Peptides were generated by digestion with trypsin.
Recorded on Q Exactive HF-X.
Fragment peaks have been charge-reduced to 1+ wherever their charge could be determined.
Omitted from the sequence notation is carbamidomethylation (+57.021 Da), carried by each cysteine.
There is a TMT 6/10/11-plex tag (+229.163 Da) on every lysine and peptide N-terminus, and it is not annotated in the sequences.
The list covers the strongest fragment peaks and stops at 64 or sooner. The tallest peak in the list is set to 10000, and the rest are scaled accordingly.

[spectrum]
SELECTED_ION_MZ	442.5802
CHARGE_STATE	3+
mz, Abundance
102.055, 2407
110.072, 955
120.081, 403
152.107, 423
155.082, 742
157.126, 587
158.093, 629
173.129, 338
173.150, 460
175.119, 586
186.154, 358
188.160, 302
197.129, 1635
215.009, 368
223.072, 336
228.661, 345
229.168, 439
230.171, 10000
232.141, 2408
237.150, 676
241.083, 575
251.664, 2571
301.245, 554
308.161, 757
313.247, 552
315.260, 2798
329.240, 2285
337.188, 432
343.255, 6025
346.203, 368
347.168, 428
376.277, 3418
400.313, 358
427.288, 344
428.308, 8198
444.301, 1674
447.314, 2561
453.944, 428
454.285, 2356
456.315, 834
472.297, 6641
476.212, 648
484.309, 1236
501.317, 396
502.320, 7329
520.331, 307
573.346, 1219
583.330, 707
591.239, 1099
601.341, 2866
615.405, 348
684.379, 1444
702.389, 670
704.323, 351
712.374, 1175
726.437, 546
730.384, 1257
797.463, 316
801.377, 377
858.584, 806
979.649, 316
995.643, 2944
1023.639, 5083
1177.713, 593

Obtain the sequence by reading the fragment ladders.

The precursor ion at m/z 442.5802 carries charge 3+, so its neutral mass is 1324.719 Da.

The y ladder begins at 19.018 (water plus a proton) and is read from the C-terminus:
y1 175.119: +156.101 = R
y2 232.141: +57.022 = G
y3 347.168: +115.027 = D
y4 476.212: +129.044 = E
y5 591.239: +115.027 = D
y6 704.323: +113.084 = L/I
y7 801.377: +97.054 = P
Step from the last y ion to MH+: 524.35 = residues left unassigned

Take a proton (1.007) as the start and read the b series from the N-terminus:
b1 329.240: +328.233 = V with the terminal +229.16
b2 428.308: +99.068 = V

Given the precursor mass, the b ion at 428.308 and the y ion at 801.377 break bonds that are 97.05 apart: P

VVPPLDEDGR is the matched peptide, and its calculated mass is 1324.719 Da. The steps do not tell L from I, so the letters chosen there are not shown by the ladders.

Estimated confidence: very high
Ion assignments:
  175.119 y1
  232.141 y2
  347.168 y3
  476.212 y4
  591.239 y5
  704.323 y6
  801.377 y7
  329.240 b1
  428.308 b2
  158.093 y1-17
  301.245 a1
  400.313 a2
  102.055 immonium E
  230.171 intact tag